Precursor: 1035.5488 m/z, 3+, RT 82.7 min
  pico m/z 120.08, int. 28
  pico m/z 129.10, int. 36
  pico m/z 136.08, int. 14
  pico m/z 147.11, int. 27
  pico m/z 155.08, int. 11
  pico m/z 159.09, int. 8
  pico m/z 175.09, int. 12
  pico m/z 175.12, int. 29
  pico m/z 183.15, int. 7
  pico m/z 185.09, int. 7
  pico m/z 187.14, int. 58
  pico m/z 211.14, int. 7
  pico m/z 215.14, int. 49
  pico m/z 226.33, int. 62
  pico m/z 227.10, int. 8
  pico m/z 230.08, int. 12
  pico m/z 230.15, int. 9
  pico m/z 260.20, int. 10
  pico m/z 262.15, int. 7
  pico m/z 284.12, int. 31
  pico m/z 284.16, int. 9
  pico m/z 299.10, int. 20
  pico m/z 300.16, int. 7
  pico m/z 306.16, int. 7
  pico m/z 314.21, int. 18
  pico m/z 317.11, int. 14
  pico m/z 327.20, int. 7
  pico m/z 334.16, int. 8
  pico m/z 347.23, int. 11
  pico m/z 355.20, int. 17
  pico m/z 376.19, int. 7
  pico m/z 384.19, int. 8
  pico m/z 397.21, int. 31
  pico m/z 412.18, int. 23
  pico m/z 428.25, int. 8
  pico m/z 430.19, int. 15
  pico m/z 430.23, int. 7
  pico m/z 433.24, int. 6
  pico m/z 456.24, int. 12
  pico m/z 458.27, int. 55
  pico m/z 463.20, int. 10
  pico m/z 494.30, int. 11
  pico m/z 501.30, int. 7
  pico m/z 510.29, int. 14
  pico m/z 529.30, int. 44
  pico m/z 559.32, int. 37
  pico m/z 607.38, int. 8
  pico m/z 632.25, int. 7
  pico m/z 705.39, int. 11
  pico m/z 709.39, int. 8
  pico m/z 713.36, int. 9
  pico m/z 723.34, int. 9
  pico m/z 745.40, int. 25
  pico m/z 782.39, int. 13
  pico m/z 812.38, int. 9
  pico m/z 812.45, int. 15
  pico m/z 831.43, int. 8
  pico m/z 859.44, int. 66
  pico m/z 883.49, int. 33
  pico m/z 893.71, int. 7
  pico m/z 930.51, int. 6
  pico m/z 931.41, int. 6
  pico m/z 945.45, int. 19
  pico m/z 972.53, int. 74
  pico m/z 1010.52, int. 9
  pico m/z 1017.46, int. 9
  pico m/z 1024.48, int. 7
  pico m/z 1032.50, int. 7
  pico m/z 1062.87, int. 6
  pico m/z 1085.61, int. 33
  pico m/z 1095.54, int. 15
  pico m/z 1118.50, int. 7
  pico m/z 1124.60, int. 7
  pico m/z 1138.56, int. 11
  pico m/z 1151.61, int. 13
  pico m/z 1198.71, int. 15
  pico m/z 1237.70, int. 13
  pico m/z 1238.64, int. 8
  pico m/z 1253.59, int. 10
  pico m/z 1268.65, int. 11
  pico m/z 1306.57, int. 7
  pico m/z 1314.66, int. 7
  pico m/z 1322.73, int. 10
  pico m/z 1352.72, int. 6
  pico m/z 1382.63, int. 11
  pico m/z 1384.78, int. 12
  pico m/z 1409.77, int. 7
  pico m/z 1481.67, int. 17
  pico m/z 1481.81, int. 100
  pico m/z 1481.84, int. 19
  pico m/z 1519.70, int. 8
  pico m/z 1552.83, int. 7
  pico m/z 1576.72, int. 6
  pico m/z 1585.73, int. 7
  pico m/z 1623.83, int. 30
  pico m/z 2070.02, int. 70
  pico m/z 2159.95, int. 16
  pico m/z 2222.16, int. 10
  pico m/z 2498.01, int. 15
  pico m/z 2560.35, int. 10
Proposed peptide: TKEAVPSVAPSGLSGGGGAPGELIINWTPVSR
P(correct): 0.99
Alternatives: none
Formula: C137H222N38O44; Calculated mass: 3103.6302 Da; Mass error: -1.8 ppm; Matched intensity: 43%; Cleavages seen: 16 of 31; Protein's organism: Rattus norvegicus; Order not fixed by the main ion series: T1-K2, E3-A4, P6-V8, P10-G12, L13-A19, P20-E22, P29-V30
Peaks accounted for: 159.09 = imm W, 175.12 = y1, 230.15 = b2, 262.15 = y2, 284.12 = internal PGE, 284.16 = internal VPS, 300.16 = internal EAV, 355.20 = internal AVPS, 397.21 = internal EAVP, 428.25 = internal KEAV, 430.23 = b4, 433.24 = b9-H2O(2+), 458.27 = y4, 501.30 = a5, 510.29 = internal PGELI, 529.30 = b5, 559.32 = y5, 745.40 = y6, 812.45 = b8, 859.44 = y7, 883.49 = b9, 972.53 = y8, 1010.52 = b23(2+), 1085.61 = y9, 1124.60 = b12, 1198.71 = y10, 1481.81 = y13, 1552.83 = parent(2+), 1623.83 = b19, 2222.16 = y23

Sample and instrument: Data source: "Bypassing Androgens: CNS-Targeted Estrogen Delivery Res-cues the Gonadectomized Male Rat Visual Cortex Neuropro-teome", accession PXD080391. The sample was prepared from Rattus norvegicus. Conditions of this sample: strain: Brown Norway; material: visual cortex; treatment: orchiectomy. The protein sample was treated with trypsin for digestion. Tandem mass spectra were obtained on Orbitrap Exploris 480.